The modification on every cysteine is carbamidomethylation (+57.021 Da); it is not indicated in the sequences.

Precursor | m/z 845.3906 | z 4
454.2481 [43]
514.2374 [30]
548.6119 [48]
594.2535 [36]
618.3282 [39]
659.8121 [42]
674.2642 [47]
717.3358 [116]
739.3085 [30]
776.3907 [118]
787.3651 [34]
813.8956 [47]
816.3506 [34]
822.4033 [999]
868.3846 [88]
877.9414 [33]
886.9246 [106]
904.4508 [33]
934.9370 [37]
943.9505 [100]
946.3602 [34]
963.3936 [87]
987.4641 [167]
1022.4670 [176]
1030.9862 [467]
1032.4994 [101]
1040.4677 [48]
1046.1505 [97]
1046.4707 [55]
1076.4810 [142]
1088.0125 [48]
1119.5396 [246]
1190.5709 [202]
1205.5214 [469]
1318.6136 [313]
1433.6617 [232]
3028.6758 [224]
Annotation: 618.3282 -> y5+, 776.3907 -> y7+ +GT, 904.4508 -> y8+ +Q, 1032.4994 -> y10+ +GA, 1119.5396 -> y11+ +S, 1190.5709 -> y12+ +A, 1433.6617 -> y14+ +DQ, 717.3358 -> y14++, 822.4033 -> y16++ +PI, 548.6119 -> y16+++, 886.9246 -> y17++ +E, 943.9505 -> y18++ +N, 987.4641 -> y19++ +S, 1030.9862 -> y20++ +S, 1046.1505 -> y30+++, 1076.4810 -> b10+, 1205.5214 -> b11+ +E, 1318.6136 -> b12+ +I, 659.8121 -> b12++, 868.3846 -> b16++, 813.8956 -> y16-NH3++, 934.9370 -> y18-H2O++, 594.2535 -> b11-H2O++, 1022.4670 -> b19-NH3++
Candidates:
* IETSTGKDDEEISSNEPIDQASGAQGTGEEKR (90%)
Mods: none; Elemental formula: C135H220N40O61; Theoretical neutral mass: 3377.5343 Da; Precursor mass error: -0.3 ppm; Intensity explained: 86%; Backbone bonds with an ion: 15 of 31

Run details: Sample organism: Arabidopsis thaliana. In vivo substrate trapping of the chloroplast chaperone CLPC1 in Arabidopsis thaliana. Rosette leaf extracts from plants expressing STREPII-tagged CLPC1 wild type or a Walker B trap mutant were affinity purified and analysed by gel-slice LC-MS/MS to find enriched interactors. enzyme=trypsin. Tandem mass spectra were obtained on Q Exactive.